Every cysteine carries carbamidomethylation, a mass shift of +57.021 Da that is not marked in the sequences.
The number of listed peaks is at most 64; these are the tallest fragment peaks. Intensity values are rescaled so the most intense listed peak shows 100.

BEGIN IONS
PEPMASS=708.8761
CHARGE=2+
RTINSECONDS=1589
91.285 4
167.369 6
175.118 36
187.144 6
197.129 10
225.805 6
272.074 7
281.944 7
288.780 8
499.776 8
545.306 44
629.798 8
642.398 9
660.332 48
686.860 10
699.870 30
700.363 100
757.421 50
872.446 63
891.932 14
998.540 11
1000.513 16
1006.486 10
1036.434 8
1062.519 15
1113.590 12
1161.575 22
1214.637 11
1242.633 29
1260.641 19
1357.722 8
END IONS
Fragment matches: 175.118 -> y1+, 545.306 -> y4+, 642.398 -> b6+, 660.332 -> y5+, 699.870 -> precursor-H2O++, 700.363 -> precursor-NH3++, 757.421 -> b7+, 872.446 -> b8+, 1000.513 -> b9+, 1062.519 -> y9+, 1113.590 -> b10+, 1161.575 -> y10+, 1214.637 -> a11+, 1242.633 -> b11+, 1260.641 -> y11+
Candidate: RVVSTVDDQLER (very high)
Mods: none
Protein's organism: Toxoplasma gondii

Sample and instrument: The analysed material came from Toxoplasma gondii ME49. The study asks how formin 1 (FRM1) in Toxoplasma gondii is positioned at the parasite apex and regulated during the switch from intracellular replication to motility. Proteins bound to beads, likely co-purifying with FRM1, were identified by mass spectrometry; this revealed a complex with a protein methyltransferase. The protease here was trypsin. Tandem mass spectra were obtained on Orbitrap Eclipse.